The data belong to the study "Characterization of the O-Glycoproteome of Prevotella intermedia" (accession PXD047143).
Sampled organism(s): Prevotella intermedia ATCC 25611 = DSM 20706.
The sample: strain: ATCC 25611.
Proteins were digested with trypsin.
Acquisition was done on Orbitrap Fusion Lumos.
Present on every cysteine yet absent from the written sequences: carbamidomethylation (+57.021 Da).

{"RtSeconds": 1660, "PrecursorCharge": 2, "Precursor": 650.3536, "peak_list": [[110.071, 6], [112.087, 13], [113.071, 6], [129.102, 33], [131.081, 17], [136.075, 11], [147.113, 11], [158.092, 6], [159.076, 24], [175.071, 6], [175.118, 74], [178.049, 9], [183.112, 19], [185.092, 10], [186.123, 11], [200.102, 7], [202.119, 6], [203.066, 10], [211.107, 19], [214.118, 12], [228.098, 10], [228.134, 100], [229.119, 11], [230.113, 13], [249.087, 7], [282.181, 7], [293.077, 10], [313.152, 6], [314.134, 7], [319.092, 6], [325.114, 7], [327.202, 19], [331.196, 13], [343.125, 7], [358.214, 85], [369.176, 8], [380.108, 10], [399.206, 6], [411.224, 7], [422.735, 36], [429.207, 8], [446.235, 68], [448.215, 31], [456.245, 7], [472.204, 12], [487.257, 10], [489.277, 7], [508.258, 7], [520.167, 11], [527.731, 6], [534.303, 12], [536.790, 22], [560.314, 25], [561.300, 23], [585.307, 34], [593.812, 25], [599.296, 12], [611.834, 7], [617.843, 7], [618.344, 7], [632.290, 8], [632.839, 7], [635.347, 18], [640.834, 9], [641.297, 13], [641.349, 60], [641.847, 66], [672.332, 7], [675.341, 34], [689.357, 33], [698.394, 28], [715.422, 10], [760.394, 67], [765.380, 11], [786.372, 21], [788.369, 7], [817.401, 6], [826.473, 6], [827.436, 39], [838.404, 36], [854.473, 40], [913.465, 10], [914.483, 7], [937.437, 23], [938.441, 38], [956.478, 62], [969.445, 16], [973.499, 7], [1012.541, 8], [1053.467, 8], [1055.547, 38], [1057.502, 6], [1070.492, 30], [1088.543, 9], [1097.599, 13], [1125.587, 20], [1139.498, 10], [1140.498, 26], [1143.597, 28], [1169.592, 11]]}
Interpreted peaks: y1 +R (175.118) | y4 +PSS (446.235) | y6 +IR (715.422) | y6++ (358.214) | y7++ +E (422.735) | y8 +E (973.499) | y8++ (487.257) | y9++ +V (536.790) | y10++ +N (593.812) | b2 +LN (228.134) | b3 +V (327.202) | b4 +E (456.245) | b7 +EIR (854.473) | b10 +PSS (1125.587) | y1-NH3 (158.092) | y4-NH3 (429.207) | y5-NH3 (585.307) | y6-NH3 (698.394) | y7-NH3 (827.436) | y8-NH3 (956.478) | y9-NH3 (1055.547) | y10-NH3 (1169.592) | b2-NH3 (211.107) | a7 (826.473) | a10 (1097.599) | p-H2O++ (641.349) | p-NH3++ (641.847) | int SS (175.071) | int PS (185.092) | int NV-CO (186.123) | int NV (214.118) | int VE (229.119) | int NVEE (472.204) | imm. R-NH3 (112.087)
Plausible peptides:
1. LNVEEIRPSSR | near certain
Modified residues: none
Elemental formula: C54H94N18O19
Bond coverage: 7 of 10
Looks chimeric with: QTTMYDATVNR (2+), giving b2 (230.113) | y4 (489.277) | y5 (560.314) | y6 (675.341) | y7 (838.404) | y8 (969.445) | y9 (1070.492)